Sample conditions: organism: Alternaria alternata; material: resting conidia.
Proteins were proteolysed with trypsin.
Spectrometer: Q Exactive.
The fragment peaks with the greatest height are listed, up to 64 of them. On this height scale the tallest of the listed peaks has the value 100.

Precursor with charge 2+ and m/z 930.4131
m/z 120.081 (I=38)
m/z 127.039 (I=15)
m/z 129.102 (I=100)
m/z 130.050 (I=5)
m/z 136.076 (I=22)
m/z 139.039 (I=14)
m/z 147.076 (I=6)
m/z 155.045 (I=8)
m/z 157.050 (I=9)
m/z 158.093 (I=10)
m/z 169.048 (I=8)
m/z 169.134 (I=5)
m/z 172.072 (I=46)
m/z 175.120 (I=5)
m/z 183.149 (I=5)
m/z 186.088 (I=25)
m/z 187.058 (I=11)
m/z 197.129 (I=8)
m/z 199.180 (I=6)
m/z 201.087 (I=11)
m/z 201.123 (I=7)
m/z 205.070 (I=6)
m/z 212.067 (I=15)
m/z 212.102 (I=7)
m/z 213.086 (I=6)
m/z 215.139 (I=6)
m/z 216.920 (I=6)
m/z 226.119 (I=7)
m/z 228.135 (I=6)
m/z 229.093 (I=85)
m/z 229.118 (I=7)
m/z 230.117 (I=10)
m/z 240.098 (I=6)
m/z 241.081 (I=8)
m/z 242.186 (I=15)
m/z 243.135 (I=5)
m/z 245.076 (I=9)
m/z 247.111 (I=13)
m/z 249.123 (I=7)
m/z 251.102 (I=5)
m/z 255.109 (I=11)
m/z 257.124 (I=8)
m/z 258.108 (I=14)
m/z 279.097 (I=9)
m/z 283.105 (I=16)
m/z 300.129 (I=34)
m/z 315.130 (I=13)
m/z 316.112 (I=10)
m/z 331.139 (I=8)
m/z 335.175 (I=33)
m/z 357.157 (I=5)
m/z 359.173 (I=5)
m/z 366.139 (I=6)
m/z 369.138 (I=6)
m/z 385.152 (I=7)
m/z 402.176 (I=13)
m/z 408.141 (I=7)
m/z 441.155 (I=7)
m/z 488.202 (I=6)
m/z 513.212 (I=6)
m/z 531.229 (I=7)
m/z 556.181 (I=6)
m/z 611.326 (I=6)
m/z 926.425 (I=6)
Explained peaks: 335.18 [y(3) +KMG] | 611.33 [y(5) +YL] | 926.43 [y(8) +AED] | 172.07 [b(2) +NG] | 229.09 [b(3) +G] | 300.13 [b(4) +A] | 155.05 [b(2)-17] | 212.07 [b(3)-17] | 283.11 [b(4)-17] | 531.23 [b(6)-17] | 186.09 [GGA internal] | 316.11 [AED internal] | 408.14 [EDY internal] | 488.20 [TQEE internal] | 120.08 [Imm-F] | 136.08 [Imm-Y]
Candidate peptides:
  NGGAFTQEEAEDYLKMG (70%)